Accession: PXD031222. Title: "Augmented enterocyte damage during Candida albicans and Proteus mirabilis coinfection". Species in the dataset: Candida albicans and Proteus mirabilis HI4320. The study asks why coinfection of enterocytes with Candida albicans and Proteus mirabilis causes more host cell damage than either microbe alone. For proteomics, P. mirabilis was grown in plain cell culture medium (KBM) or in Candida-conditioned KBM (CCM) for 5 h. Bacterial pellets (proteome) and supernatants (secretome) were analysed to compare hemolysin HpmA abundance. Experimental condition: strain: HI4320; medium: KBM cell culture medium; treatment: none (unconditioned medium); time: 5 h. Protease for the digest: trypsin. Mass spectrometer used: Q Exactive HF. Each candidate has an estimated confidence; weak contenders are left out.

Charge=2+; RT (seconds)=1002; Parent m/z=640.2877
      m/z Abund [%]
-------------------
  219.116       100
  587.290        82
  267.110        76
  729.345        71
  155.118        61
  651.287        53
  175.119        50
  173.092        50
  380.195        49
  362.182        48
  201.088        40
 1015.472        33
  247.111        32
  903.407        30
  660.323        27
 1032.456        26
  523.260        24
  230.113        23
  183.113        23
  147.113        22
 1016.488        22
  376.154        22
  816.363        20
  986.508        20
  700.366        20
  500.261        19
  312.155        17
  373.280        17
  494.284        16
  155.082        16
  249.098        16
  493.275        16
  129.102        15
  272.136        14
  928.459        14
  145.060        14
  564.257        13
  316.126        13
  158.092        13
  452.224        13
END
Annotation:
* 175.119 = y1
* 564.257 = y4
* 651.287 = y5
* 201.088 = b2
* 158.092 = y1-NH3
* 500.261 = y4-CH4SO
* 587.290 = y5-CH4SO
* 928.459 = y9-CH4SO
* 173.092 = a2
Top hit: AESGGNISNQM[Oxidation]R (0.90)
Modifications: oxidation on M11
Molecular formula: C48H82N18O21S
Monoisotopic mass: 1278.5623 Da
Error: -1.1 ppm
Protein's organism: Proteus mirabilis
Neutral mass: 1278.561 Da